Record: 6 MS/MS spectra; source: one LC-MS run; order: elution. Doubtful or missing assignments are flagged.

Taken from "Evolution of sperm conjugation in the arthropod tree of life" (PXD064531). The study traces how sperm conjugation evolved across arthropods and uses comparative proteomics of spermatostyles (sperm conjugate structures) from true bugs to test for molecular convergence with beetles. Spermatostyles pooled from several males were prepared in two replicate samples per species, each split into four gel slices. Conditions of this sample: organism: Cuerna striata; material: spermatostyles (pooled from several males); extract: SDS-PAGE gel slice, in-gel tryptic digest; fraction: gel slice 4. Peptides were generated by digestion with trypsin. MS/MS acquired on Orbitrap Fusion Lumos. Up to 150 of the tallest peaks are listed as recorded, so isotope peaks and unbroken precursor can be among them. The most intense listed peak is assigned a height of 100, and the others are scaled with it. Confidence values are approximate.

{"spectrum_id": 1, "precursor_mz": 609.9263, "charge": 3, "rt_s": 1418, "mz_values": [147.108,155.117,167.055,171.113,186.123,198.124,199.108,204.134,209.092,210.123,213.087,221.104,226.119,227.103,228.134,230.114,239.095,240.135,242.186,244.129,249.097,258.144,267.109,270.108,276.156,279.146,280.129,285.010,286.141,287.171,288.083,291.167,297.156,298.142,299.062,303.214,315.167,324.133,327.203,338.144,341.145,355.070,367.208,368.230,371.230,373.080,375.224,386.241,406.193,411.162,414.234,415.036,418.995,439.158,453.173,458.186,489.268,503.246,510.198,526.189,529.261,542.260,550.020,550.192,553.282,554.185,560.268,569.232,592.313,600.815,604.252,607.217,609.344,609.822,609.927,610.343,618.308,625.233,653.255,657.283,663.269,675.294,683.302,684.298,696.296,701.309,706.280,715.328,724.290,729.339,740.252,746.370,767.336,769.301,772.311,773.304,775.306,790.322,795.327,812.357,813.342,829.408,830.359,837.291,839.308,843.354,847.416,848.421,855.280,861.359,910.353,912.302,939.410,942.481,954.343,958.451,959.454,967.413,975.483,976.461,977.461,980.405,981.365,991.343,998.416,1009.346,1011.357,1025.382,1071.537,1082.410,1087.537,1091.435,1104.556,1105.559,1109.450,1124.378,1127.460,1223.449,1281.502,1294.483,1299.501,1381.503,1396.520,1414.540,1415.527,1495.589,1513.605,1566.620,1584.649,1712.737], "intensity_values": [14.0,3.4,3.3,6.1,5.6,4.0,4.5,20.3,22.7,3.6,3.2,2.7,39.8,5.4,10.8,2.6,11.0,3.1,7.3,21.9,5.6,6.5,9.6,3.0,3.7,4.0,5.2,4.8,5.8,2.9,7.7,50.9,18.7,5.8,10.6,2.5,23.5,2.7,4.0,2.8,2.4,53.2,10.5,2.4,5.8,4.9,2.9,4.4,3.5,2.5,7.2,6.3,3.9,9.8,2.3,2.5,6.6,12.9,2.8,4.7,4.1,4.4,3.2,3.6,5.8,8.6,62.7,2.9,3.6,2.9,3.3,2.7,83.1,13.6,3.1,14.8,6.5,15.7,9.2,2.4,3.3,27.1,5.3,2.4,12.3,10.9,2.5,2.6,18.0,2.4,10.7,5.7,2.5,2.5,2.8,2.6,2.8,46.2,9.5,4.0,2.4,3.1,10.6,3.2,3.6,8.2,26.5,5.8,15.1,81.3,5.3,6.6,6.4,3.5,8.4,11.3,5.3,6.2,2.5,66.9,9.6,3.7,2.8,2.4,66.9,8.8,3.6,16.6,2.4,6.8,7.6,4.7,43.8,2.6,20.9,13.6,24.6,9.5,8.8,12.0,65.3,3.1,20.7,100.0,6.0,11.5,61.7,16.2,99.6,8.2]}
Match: no reliable match

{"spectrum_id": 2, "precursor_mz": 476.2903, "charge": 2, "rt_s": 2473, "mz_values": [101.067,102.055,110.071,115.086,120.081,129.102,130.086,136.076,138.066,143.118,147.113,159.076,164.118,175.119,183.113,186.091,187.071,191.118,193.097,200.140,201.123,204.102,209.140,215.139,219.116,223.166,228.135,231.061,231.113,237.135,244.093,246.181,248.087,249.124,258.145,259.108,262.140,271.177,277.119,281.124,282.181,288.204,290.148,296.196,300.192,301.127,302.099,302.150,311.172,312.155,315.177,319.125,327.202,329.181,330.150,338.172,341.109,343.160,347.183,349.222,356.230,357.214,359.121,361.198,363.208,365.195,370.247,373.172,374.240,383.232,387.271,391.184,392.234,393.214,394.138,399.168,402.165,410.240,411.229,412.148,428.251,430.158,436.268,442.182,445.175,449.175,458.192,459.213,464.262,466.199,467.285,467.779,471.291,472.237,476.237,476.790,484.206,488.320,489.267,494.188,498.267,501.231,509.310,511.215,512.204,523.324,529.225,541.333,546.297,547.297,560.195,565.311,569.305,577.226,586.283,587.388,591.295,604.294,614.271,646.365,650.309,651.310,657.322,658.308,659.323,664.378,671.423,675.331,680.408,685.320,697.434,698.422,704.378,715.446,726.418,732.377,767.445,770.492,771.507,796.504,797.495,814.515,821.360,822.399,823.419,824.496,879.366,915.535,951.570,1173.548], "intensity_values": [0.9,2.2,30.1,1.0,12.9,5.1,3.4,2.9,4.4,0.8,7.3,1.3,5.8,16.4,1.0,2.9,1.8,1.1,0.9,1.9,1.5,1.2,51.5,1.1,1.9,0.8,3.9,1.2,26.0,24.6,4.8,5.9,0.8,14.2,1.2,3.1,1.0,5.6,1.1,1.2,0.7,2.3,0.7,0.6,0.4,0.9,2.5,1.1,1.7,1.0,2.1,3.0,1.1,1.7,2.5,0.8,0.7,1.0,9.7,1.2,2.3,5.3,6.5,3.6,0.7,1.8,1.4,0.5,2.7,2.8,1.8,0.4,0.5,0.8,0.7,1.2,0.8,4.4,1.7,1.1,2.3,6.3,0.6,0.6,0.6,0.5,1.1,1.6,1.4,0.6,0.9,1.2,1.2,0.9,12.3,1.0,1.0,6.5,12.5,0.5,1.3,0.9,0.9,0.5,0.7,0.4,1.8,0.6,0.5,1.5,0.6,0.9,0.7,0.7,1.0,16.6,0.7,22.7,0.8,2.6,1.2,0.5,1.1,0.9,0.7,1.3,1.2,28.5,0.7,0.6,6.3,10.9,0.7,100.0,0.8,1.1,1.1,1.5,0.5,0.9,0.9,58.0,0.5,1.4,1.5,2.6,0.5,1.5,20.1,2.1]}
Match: HVQVTVIR
Match confidence: confident, 99%
Modifications: none
Molecular formula: C42H74N14O11
Precursor mass error: -0.1 ppm
Intensity explained: 57%
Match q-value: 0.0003
Peptide ends: one end was not made by the enzyme
Labelled peaks:
m/z 175.12: y1 +R
m/z 288.20: y2 +I
m/z 387.27: y3 +V
m/z 488.32: y4 +T
m/z 587.39: y5 +V
m/z 715.45: y6 +Q
m/z 814.52: y7 +V
m/z 237.14: b2 +HV
m/z 365.20: b3 +Q
m/z 464.26: b4 +V
m/z 565.31: b5 +T
m/z 664.38: b6 +V
m/z 271.18: y2-NH3
m/z 370.25: y3-NH3
m/z 471.29: y4-NH3
m/z 697.43: y6-H2O
m/z 698.42: y6-NH3
m/z 349.22: y6-H2O²⁺
m/z 796.50: y7-H2O
m/z 797.50: y7-NH3
m/z 347.18: b3-H2O
m/z 547.30: b5-H2O
m/z 646.37: b6-H2O
m/z 209.14: a2
m/z 436.27: a4
m/z 467.29: precursor-H2O²⁺
m/z 467.78: precursor-NH3²⁺
m/z 951.57: precursor
m/z 183.11: VT-H2O internal
m/z 200.14: VQ-CO internal
m/z 201.12: VT internal
m/z 228.14: VQ internal
m/z 282.18: VTV-H2O internal
m/z 300.19: VTV internal
m/z 311.17: QVT-H2O internal
m/z 327.20: VQV internal
m/z 329.18: QVT internal
m/z 428.25: VQVT internal
m/z 110.07: immonium H

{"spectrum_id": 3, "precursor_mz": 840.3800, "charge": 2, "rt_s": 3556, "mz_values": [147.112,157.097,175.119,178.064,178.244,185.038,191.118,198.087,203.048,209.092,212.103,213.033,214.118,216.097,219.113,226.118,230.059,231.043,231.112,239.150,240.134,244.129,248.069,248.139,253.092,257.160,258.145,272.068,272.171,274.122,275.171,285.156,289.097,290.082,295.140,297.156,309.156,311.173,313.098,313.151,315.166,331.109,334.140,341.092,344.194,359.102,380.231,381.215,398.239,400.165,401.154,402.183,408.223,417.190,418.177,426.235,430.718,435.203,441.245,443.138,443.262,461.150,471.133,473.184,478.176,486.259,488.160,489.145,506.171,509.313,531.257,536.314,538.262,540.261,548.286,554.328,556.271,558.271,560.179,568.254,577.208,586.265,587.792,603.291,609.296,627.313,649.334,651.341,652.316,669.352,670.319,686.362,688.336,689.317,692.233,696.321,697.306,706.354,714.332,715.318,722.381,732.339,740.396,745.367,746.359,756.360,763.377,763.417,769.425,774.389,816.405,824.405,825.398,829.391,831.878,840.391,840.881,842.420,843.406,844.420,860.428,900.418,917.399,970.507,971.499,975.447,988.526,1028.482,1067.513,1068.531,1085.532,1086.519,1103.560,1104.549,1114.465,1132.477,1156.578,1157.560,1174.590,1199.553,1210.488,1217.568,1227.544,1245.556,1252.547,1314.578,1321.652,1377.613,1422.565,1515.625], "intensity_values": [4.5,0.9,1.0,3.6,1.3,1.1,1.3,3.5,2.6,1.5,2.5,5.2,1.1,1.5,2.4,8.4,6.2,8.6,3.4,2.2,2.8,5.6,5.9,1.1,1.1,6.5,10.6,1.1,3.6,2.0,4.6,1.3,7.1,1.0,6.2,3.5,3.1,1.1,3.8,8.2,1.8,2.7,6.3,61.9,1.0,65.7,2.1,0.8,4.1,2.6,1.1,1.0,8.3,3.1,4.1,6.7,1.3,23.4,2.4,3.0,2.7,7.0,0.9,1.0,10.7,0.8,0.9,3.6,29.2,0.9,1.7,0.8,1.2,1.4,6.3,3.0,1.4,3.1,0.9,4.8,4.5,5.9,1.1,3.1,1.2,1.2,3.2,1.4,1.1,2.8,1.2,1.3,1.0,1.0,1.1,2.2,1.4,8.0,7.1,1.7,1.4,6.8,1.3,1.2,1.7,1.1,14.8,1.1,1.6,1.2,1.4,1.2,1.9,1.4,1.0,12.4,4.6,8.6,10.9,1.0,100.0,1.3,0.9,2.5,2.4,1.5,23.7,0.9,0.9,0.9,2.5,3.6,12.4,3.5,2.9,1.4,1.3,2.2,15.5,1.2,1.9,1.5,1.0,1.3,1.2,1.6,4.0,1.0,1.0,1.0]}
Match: C[Pyro-carbamidomethyl]SQFADKPGGTLC[Carbamidomethyl]QK
Match confidence: likely, 75%
Labelled peaks:
m/z 147.11: y1 +K
m/z 275.17: y2 +Q
m/z 435.20: y3 +C[Carbamidomethyl]
m/z 548.29: y4 +L
m/z 649.33: y5 +T
m/z 706.35: y6 +G
m/z 763.38: y7 +G
m/z 860.43: y8 +P
m/z 430.72: y8²⁺
m/z 988.53: y9 +K
m/z 1103.56: y10 +D
m/z 1174.59: y11 +A
m/z 587.79: y11²⁺
m/z 1321.65: y12 +F
m/z 231.04: b2 +C[Pyro-carbamidomethyl]S
m/z 359.10: b3 +Q
m/z 506.17: b4 +F
m/z 577.21: b5 +A
m/z 692.23: b6 +D
m/z 1132.48: b11
m/z 1245.56: b12 +L
m/z 257.16: y2-H2O
m/z 258.15: y2-NH3
m/z 417.19: y3-H2O
m/z 418.18: y3-NH3
m/z 531.26: y4-NH3
m/z 745.37: y7-H2O
m/z 842.42: y8-H2O
m/z 843.41: y8-NH3
m/z 970.51: y9-H2O
m/z 1085.53: y10-H2O
m/z 1086.52: y10-NH3
m/z 1156.58: y11-H2O
m/z 1157.56: y11-NH3
m/z 213.03: b2-H2O
m/z 341.09: b3-H2O
m/z 488.16: b4-H2O
m/z 489.15: b4-NH3
m/z 560.18: b5-NH3
m/z 1114.47: b11-H2O
m/z 1227.54: b12-H2O
m/z 1515.63: b14-H2O
m/z 203.05: a2
m/z 331.11: a3
m/z 478.18: a4
m/z 1217.57: a12
m/z 191.12: FA-CO internal
m/z 198.09: SQ-H2O internal
m/z 212.10: PGG internal
m/z 216.10: SQ internal
m/z 219.11: FA internal
m/z 244.13: DK internal
m/z 274.12: LC[Carbamidomethyl] internal
m/z 289.10: C[Carbamidomethyl]Q internal
m/z 313.15: PGGT internal
m/z 315.17: ADK internal
m/z 334.14: FAD internal
m/z 402.18: LC[Carbamidomethyl]Q internal
m/z 426.24: PGGTL internal
m/z 586.27: PGGTLC[Carbamidomethyl] internal

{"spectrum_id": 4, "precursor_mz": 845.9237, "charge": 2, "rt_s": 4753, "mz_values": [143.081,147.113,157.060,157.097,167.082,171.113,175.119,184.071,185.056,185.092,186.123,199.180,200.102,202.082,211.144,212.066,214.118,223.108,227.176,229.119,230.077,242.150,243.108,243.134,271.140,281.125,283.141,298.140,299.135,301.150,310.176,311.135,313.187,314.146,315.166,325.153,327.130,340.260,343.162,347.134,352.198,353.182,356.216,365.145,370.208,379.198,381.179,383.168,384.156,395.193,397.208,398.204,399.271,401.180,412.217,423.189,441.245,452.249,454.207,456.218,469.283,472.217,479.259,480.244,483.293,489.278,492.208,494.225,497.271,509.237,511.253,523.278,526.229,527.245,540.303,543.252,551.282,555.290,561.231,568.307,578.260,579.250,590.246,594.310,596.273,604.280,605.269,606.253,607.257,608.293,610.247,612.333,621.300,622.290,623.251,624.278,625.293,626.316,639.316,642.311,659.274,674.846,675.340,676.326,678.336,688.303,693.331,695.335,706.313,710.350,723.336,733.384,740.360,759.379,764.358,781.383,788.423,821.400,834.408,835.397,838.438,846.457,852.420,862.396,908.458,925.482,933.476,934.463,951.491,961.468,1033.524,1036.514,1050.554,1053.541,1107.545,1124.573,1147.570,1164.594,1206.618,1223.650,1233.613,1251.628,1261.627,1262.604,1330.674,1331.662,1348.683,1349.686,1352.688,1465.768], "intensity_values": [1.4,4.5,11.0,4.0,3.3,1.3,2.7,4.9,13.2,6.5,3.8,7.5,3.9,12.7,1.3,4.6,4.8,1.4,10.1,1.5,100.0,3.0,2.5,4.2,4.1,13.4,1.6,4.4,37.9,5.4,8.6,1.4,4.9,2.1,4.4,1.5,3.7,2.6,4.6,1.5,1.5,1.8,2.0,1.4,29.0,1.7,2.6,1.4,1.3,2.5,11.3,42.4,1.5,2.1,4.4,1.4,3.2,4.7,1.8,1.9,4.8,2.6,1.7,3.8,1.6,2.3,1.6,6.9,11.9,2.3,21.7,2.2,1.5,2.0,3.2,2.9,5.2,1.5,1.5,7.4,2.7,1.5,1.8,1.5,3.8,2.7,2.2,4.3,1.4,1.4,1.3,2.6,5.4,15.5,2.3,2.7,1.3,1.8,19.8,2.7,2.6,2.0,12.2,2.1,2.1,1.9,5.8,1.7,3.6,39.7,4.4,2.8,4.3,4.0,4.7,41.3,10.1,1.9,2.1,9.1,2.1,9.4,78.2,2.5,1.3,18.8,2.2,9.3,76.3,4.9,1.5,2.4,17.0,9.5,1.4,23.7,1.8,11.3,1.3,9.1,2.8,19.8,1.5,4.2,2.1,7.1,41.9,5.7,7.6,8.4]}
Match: N[Deamidated]NLPSNVVAAAQNSYK
Match confidence: possible, 50%
Close rivals: NN[Deamidated]LPSNVVAAAQNSYK, possible, 45%
Labelled peaks for the first candidate:
m/z 147.11: y1 +K
m/z 310.18: y2 +Y
m/z 397.21: y3 +S
m/z 511.25: y4 +N
m/z 639.32: y5 +Q
m/z 710.35: y6 +A
m/z 781.38: y7 +A
m/z 852.42: y8 +A
m/z 951.49: y9 +V
m/z 1050.55: y10 +V
m/z 1164.59: y11 +N
m/z 1251.63: y12 +S
m/z 626.32: y12²⁺
m/z 1348.68: y13 +P
m/z 674.85: y13²⁺
m/z 230.08: b2 +N[Deamidated]N
m/z 343.16: b3 +L
m/z 527.25: b5 +PS
m/z 740.36: b7 +NV
m/z 379.20: y3-H2O
m/z 494.23: y4-NH3
m/z 621.30: y5-H2O
m/z 622.29: y5-NH3
m/z 693.33: y6-NH3
m/z 764.36: y7-NH3
m/z 834.41: y8-H2O
m/z 835.40: y8-NH3
m/z 933.48: y9-H2O
m/z 934.46: y9-NH3
m/z 1033.52: y10-NH3
m/z 1147.57: y11-NH3
m/z 1233.61: y12-H2O
m/z 1330.67: y13-H2O
m/z 1331.66: y13-NH3
m/z 212.07: b2-H2O
m/z 325.15: b3-H2O
m/z 423.19: b4-NH3
m/z 509.24: b5-H2O
m/z 723.34: b7-NH3
m/z 202.08: a2
m/z 315.17: a3
m/z 143.08: AA internal
m/z 157.10: PS-CO internal
m/z 167.08: PS-H2O internal
m/z 171.11: VA internal
m/z 185.09: PS internal
m/z 186.12: NV-CO internal
m/z 200.10: AQ internal
m/z 211.14: LP internal
m/z 214.12: NV internal
m/z 242.15: VAA internal
m/z 243.11: QN internal
m/z 271.14: AAQ internal
m/z 281.13: PSN-H2O internal
m/z 283.14: SNV-H2O internal
m/z 299.14: PSN internal
m/z 301.15: SNV internal
m/z 313.19: NVV internal
m/z 314.15: AQN internal
m/z 347.13: NSY-H2O internal
m/z 365.15: NSY internal
m/z 398.20: PSNV internal
m/z 401.18: AQNS internal
m/z 412.22: NLPS internal
m/z 497.27: PSNVV internal
m/z 568.31: PSNVVA internal
m/z 1349.69: y13 M+1

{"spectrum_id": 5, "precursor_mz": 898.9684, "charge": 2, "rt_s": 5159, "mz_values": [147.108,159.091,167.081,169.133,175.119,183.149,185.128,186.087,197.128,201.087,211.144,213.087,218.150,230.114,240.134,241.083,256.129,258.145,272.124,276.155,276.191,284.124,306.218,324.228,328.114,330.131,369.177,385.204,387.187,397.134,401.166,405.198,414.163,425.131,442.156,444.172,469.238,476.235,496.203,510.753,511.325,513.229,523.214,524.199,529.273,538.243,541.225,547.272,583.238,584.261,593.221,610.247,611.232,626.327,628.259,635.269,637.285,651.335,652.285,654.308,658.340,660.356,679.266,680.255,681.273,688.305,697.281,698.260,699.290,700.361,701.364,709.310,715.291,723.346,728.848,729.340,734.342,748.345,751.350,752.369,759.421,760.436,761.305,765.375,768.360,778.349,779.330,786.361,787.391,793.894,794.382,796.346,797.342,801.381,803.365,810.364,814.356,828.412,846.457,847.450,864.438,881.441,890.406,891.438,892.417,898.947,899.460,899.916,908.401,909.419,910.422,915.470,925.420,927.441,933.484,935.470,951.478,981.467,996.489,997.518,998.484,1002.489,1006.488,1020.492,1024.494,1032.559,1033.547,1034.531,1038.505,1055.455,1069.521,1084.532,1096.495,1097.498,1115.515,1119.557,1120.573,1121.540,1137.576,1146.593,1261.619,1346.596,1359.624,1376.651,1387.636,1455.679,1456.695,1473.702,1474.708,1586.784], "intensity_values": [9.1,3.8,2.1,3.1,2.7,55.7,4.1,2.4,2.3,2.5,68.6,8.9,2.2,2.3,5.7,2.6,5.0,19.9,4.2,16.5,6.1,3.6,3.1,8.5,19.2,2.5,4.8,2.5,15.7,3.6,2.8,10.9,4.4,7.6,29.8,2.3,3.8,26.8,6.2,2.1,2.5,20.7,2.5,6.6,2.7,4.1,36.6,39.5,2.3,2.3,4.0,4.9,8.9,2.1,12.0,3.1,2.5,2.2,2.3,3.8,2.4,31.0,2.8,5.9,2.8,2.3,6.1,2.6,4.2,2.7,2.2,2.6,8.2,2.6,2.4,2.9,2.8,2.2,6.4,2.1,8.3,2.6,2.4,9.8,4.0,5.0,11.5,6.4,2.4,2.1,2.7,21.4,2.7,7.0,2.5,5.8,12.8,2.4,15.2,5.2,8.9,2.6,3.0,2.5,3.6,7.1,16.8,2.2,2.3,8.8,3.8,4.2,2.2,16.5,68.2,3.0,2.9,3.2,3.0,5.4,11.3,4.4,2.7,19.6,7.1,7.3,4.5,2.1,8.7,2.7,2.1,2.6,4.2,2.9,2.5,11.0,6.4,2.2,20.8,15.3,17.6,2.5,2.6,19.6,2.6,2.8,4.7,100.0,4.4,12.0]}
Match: IPLPDDNVSSVIAAEEK
Match confidence: likely, 75%
Labelled peaks:
m/z 276.16: y2 +EK
m/z 405.20: y3 +E
m/z 476.24: y4 +A
m/z 547.27: y5 +A
m/z 660.36: y6 +I
m/z 759.42: y7 +V
m/z 846.46: y8 +S
m/z 933.48: y9 +S
m/z 1032.56: y10 +V
m/z 1146.59: y11 +N
m/z 1261.62: y12 +D
m/z 1376.65: y13 +D
m/z 1473.70: y14 +P
m/z 1586.78: y15 +L
m/z 793.89: y15²⁺
m/z 211.14: b2 +IP
m/z 324.23: b3 +L
m/z 651.34: b6 +PDD
m/z 765.38: b7 +N
m/z 864.44: b8 +V
m/z 951.48: b9 +S
m/z 1038.51: b10 +S
m/z 1137.58: b11 +V
m/z 258.15: y2-H2O
m/z 387.19: y3-H2O
m/z 915.47: y9-H2O
m/z 1359.62: y13-NH3
m/z 1455.68: y14-H2O
m/z 1456.70: y14-NH3
m/z 728.85: y14-NH3²⁺
m/z 306.22: b3-H2O
m/z 748.35: b7-NH3
m/z 1020.49: b10-H2O
m/z 1119.56: b11-H2O
m/z 183.15: a2
m/z 185.13: IA internal
m/z 201.09: AE internal
m/z 213.09: PD internal
m/z 272.12: AAE internal
m/z 328.11: PDD internal
m/z 330.13: AEE internal
m/z 401.17: AAEE internal
m/z 442.16: PDDN internal
m/z 444.17: DDNV internal
m/z 541.23: PDDNV internal
m/z 628.26: PDDNVS internal
m/z 1474.71: y14 M+1

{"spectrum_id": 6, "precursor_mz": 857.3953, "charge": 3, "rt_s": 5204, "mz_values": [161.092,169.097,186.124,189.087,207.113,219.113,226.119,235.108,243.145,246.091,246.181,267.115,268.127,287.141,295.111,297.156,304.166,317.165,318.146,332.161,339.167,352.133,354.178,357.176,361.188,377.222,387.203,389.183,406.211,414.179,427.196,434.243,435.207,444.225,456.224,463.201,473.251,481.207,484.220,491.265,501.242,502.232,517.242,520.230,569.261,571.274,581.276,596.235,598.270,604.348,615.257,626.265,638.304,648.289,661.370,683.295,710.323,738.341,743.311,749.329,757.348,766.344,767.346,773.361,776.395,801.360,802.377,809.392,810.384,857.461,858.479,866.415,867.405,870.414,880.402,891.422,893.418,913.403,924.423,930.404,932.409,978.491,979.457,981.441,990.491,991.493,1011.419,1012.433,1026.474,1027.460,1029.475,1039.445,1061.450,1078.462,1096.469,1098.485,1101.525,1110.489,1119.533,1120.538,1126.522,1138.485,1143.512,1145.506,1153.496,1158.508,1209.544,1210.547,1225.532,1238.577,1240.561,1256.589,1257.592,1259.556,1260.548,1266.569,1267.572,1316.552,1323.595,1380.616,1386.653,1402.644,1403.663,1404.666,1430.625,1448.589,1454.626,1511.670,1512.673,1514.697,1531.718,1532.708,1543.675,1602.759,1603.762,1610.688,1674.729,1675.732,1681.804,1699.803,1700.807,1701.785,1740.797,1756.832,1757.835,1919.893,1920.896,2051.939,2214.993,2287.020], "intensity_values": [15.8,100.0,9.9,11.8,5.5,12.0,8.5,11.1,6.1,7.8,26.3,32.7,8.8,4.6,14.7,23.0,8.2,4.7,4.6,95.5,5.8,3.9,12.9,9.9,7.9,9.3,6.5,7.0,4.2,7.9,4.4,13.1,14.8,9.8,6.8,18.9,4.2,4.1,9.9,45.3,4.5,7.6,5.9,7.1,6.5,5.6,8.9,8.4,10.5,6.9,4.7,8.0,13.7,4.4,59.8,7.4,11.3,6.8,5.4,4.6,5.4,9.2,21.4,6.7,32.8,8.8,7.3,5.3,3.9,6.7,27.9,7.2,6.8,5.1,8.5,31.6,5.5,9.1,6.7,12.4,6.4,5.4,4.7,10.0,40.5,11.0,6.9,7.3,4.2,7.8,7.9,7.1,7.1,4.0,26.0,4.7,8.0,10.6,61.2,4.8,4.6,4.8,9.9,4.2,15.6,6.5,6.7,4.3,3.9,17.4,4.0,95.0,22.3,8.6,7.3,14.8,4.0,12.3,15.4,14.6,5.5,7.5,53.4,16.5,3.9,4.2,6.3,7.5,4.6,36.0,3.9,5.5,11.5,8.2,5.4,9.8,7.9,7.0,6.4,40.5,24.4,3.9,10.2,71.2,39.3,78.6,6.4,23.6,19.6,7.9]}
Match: STPAYMYGPAQFHEVDDGIGGMVK
Match confidence: confident, 99%
Modifications: none
Molecular formula: C114H168N28O36S2
Precursor mass error: +0.9 ppm
Intensity explained: 63%
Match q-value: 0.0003
Peptide ends: one end was not made by the enzyme
Labelled peaks:
m/z 246.18: y2 +VK
m/z 377.22: y3 +M
m/z 434.24: y4 +G
m/z 491.27: y5 +G
m/z 604.35: y6 +I
m/z 661.37: y7 +G
m/z 776.40: y8 +D
m/z 891.42: y9 +D
m/z 990.49: y10 +V
m/z 1119.53: y11 +E
m/z 1256.59: y12 +H
m/z 1403.66: y13 +F
m/z 1531.72: y14 +Q
m/z 1602.76: y15 +A
m/z 1699.80: y16 +P
m/z 1756.83: y17 +G
m/z 1919.89: y18 +Y
m/z 189.09: b2 +ST
m/z 357.18: b4 +PA
m/z 1039.45: b10
m/z 1101.53: y11-H2O
m/z 1238.58: y12-H2O
m/z 1514.70: y14-NH3
m/z 1681.80: y16-H2O
m/z 870.41: y17-NH3²⁺
m/z 268.13: b3-H2O
m/z 339.17: b4-H2O
m/z 502.23: b5-H2O
m/z 161.09: a2
m/z 169.10: PA internal
m/z 207.11: AY-CO internal
m/z 226.12: GPA internal
m/z 235.11: AY internal
m/z 246.09: GGM internal
m/z 267.12: YM-CO internal
m/z 295.11: YM internal
m/z 297.16: PAQ internal
m/z 318.15: YGP internal
m/z 332.16: PAY internal
m/z 352.13: MYG internal
m/z 354.18: GPAQ internal
m/z 389.18: YGPA internal
m/z 414.18: FHE internal
m/z 444.23: PAQF internal
m/z 463.20: PAYM internal
m/z 481.21: HEVD internal
m/z 626.27: PAYMY internal
m/z 710.32: PAQFHE internal
m/z 991.49: y10 M+1
m/z 1120.54: y11 M+1
m/z 1257.59: y12 M+1
m/z 1404.67: y13 M+1
m/z 1603.76: y15 M+1
m/z 1700.81: y16 M+1
m/z 1757.84: y17 M+1
m/z 1920.90: y18 M+1